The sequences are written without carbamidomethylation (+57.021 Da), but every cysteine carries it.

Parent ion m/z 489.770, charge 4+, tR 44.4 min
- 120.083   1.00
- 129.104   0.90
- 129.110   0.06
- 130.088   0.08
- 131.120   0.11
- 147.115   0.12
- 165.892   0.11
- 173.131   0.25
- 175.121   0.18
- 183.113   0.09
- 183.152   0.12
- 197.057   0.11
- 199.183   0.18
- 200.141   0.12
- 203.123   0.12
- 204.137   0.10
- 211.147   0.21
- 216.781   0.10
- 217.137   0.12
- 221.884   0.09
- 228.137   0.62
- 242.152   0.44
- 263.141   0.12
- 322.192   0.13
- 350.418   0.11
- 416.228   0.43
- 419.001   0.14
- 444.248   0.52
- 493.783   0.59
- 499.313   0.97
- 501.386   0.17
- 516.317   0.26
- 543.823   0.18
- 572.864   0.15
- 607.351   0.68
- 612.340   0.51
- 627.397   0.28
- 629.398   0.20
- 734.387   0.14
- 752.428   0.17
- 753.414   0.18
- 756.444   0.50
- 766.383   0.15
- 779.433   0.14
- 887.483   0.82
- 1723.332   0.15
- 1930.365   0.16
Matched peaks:
y1 +R	175.121
y5	627.397
y6 +E	756.444
y7 +M	887.483
y7(2+)	444.248
y8(2+) +V	493.783
y11(2+) +GAV	607.351
b2 +LQ	242.152
b5 +EQL	612.340
internal GAV	228.137
Potential peptides: {"LQEQLMGAVVMEKPNIR": "99%"}
Modifications: none | Elemental formula: C84H146N24O25S2 | Monoisotopic mass: 1955.0332 Da | Explained intensity: 39% | Cleavages seen: 8 of 16 | Protein: Vacuolar protein sorting-associated protein 4A (VPS4A, Q9UN37) | Observed mass: 1955.051 Da | Order not shown by the fragments: L1-Q2, E3-L5, G7-V9, K13-I16

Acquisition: Sample origin: Homo sapiens. Protease used: trypsin. Fragmented using HCD.